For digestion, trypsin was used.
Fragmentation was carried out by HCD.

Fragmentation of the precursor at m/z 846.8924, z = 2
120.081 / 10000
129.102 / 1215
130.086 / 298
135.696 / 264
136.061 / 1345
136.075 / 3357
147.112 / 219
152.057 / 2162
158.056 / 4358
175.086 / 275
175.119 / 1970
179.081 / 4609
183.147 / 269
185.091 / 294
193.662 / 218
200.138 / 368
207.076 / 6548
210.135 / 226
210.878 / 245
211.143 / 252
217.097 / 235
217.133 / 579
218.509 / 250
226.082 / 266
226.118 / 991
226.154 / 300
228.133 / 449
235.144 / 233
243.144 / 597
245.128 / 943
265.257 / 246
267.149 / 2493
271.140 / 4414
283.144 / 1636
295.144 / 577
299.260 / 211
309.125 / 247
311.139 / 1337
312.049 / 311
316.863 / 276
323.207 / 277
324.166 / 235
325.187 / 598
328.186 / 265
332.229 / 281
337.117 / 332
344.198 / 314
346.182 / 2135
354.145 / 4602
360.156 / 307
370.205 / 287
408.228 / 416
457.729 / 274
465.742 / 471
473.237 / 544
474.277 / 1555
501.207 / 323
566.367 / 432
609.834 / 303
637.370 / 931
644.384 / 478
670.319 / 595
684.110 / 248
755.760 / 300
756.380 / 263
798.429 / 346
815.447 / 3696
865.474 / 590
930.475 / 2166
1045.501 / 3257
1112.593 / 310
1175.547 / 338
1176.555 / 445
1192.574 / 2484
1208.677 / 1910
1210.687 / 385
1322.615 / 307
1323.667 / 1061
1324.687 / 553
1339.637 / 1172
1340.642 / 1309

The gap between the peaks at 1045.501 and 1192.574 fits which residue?
The separation is 147.073, consistent with phenylalanine (F) at residue mass 147.068.

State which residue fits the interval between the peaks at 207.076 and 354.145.
Gap: 147.069 | Match: phenylalanine (F) | Residue mass: 147.068

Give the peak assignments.
120.081	F immonium
136.075	Y immonium
175.119	y1
179.081	a1
207.076	b1
267.149	internal FF-CO
295.144	internal FF
346.182	y3
354.145	b2
408.228	y8++
465.742	y9++
474.277	y4
644.384	y6
670.319	y12++
798.429	y8-NH3
815.447	y8
930.475	y9
1045.501	y10
1175.547	y11-NH3
1176.555	y11-NH3 M+1
1192.574	y11
1322.615	y12-NH3
1339.637	y12
1340.642	y12 M+1

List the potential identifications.
[+43.0058]-YFFFDDGNGLKGNR (confidence 99%)

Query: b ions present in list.
b1 and b2.

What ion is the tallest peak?
What appears at m/z 120.081 is F immonium, namely the immonium ion of phenylalanine.

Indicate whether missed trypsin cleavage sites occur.
The missed-cleavage count is 1, with no cut after K11.

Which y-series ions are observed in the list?
y1, y3, y4, y6, y8, y9, y10, y11 and y12.